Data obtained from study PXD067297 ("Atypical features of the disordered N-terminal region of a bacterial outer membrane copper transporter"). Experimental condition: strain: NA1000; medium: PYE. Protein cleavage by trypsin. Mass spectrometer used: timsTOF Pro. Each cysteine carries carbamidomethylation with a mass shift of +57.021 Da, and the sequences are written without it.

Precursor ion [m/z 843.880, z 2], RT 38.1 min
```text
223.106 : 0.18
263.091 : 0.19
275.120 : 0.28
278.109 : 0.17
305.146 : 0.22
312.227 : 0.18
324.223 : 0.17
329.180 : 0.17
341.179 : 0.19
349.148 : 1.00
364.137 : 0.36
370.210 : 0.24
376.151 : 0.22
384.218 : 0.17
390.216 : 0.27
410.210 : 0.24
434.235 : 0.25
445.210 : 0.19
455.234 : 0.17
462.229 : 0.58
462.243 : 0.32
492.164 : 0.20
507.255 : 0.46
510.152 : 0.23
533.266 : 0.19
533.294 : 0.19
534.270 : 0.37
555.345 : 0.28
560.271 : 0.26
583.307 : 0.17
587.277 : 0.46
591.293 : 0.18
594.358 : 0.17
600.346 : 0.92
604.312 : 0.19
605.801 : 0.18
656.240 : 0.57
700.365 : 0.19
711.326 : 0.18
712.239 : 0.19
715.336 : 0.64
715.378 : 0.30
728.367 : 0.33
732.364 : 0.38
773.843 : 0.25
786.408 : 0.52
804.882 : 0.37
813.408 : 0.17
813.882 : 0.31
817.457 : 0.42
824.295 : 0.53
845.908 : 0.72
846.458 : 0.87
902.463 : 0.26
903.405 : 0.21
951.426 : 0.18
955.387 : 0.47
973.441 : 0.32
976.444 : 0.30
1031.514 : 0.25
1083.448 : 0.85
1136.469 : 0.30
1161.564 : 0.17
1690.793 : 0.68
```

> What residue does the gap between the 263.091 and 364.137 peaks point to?
Gap 101.046: threonine (T), residue mass 101.048.

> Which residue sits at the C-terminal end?
The residue is glutamate (E).

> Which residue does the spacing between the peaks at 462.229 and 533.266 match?
The residue matching the gap of 71.037 is alanine (A), residue mass 71.037.

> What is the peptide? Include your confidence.
YNALAAQLGEEYTDE
Chance of being right: 0.99

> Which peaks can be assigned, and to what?
| m/z | ion |
|---|---|
| 349.15 | b3 |
| 1083.45 | y9 |
| 715.34 | b7-NH3 |
| 462.23 | b4 |
| 656.24 | y5 |
| 824.30 | y7-H2O |
| 955.39 | y8 |
| 587.28 | b6-NH3 |
| 732.36 | b7 |
| 364.14 | y3 |
| 1136.47 | y10-H2O |
| 902.46 | b9 |
| 1031.51 | b10 |
| 370.21 | internal-NALA |
| 445.21 | b4-NH3 |
| 604.31 | b6 |
| 263.09 | y2 |
| 533.27 | b5 |
| 278.11 | b2 |

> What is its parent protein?
Energy-dependent translational throttle protein EttA (ettA, A0A0H3CA59), residues 104 to 118.